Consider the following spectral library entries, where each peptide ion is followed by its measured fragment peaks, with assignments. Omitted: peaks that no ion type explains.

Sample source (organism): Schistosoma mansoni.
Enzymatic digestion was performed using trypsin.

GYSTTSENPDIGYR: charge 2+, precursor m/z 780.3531
136.0760 (31%) <Y immonium>, 158.0927 (2%) <y1-17>,
161.0923 (2%) <internal ST-28>, 171.0765 (9%) <internal ST-18>,
175.1193 (14%) <y1>, 185.0922 (7%) <internal PD-28>,
189.0870 (7%) <internal ST>, 193.0973 (41%) <a2>,
212.1032 (1%) <internal NP>, 213.0874 (1%) <internal PD>,
217.0829 (1%) <internal SE>, 221.0924 (18%) <b2>,
244.0928 (1%) <internal EN>, 251.1036 (1%) <internal YS>,
290.1143 (9%) <b3-18>, 308.1252 (5%) <b3>,
331.1239 (2%) <internal SEN>, 338.1830 (2%) <y2>,
341.1448 (1%) <internal ENP>, 391.1620 (4%) <b4-18>,
395.2039 (27%) <y3>, 432.1707 (1%) <internal TSEN>,
491.2611 (2%) <y4-17>, 492.2104 (4%) <b5-18>,
508.2884 (64%) <y4>, 623.3149 (8%) <y5>,
703.3453 (2%) <y6-17>, 720.3669 (82%) <y6>,
817.3875 (5%) <y7-17>, 834.4103 (52%) <y7>,
963.4539 (37%) <y8>, 1032.4807 (2%) <y9-18>,
1033.4677 (2%) <y9-17>, 1050.4882 (100%) <y9>,
1151.5332 (68%) <y10>, 1252.5796 (15%) <y11>,
1339.6169 (24%) <y12>
Estimated confidence: 99%

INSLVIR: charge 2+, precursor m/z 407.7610
60.0453 (3%) <S immonium>, 72.0816 (18%) <V immonium>,
86.0970 (100%) <L/I immonium>, 87.0560 (6%) <N immonium>,
158.0930 (2%) <y1-17>, 173.1289 (1%) <internal SL-28>,
175.1191 (16%) <y1>, 183.1132 (6%) <internal SL-18>,
200.1398 (4%) <a2>, 201.1237 (2%) <internal SL>,
211.1081 (5%) <b2-17>, 228.1344 (4%) <b2>,
271.1778 (3%) <y2-17>, 288.2032 (7%) <y2>,
297.1567 (1%) <b3-18>, 315.1674 (2%) <b3>,
387.2721 (11%) <y3>, 500.3550 (8%) <y4>,
587.3888 (29%) <y5>, 683.4246 (1%) <y6-18>,
684.4100 (3%) <y6-17>, 701.4313 (20%) <y6>
Estimated confidence: 85%
Also possible: INSIVLR (15%)